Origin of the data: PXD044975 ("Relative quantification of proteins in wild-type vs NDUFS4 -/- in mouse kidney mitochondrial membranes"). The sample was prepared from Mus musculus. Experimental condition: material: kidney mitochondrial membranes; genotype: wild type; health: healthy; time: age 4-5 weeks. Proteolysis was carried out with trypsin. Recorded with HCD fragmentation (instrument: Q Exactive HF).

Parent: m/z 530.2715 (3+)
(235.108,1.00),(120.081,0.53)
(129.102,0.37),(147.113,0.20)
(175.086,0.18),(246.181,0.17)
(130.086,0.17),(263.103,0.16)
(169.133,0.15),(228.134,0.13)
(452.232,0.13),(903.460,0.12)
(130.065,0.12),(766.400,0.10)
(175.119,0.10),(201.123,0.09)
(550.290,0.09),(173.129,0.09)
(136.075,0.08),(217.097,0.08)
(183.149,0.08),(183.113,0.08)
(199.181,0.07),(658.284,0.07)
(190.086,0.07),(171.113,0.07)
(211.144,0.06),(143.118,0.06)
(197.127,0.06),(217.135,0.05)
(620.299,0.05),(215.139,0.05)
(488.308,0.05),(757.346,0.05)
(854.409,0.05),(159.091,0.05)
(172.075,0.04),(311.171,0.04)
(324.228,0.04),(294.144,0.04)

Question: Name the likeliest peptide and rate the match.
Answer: DFINPVHYDLEVK
ID confidence: 99%

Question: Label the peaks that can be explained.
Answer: y1 (147.113), y2 (246.181), y4 (488.308), y6 (766.400), y7 (903.460), y7++ (452.232), y9++ (550.290), b2 (263.103), y1-H2O (129.102), y1-NH3 (130.086), a2 (235.108), internal-PV-CO (169.133), internal-PV (197.127), internal-IN (228.134), internal-NPV (311.171), imm. F (120.081), imm. Y (136.075)

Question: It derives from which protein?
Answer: Glutamyl aminopeptidase (Enpep, P16406), residues 87 to 99.

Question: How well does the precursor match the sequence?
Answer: Compared with the calculated m/z (530.2717), the error amounts to -0.4 ppm.

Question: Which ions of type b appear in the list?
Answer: b2.